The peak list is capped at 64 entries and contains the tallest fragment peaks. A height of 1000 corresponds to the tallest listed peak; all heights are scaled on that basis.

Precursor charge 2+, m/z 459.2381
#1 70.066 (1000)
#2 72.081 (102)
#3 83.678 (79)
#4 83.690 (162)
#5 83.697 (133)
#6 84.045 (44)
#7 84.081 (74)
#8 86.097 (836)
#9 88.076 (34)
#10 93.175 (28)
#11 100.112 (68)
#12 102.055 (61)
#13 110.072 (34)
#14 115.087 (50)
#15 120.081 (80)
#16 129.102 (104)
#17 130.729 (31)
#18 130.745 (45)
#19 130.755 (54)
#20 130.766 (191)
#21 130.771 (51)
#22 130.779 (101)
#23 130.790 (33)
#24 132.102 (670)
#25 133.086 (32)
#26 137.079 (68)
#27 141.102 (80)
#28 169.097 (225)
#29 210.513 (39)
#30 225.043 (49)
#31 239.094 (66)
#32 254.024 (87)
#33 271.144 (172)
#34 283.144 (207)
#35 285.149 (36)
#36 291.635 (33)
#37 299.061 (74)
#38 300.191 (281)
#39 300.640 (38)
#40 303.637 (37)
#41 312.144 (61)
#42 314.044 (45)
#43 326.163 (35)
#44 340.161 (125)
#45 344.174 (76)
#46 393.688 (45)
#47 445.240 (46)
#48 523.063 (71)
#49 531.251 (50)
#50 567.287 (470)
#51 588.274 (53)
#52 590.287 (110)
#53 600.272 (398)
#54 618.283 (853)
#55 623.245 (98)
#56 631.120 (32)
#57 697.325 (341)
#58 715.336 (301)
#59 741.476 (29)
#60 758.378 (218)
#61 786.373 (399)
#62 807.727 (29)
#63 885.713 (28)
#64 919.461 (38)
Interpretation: TREGSSPAL
Probability correct: 0.99
Lower-ranked matches: none close
Mods: none
Molecular formula: C37H64N12O15
Theoretical neutral mass: 916.4614 Da
Matched intensity: 62%
Organism: Homo sapiens
Order not fixed by the main ion series: T1-S5
Peak annotations: 132.102 is y1; 300.191 is y3; 531.251 is b5; 618.283 is b6; 715.336 is b7; 786.373 is b8; 393.688 is b8++; 600.272 is b6-H2O; 300.640 is b6-H2O++; 697.325 is b7-H2O; 590.287 is a6; 758.378 is a8; 141.102 is int(PA-CO); 169.097 is int(PA); 70.066 is immonium P; 84.045 is immonium E-H2O; 86.097 is immonium L/I; 102.055 is immonium E

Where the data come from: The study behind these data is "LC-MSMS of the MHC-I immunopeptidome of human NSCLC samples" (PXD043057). The sample was prepared from Homo sapiens. The sample: material: lung tumor tissue; clinical group: non-small cell lung carcinoma; extract: MHC class I immunoprecipitation (W6/32), eluted peptides. The spectra come from peptides that were not subjected to protease digestion. Note that the instrument was orbitrap.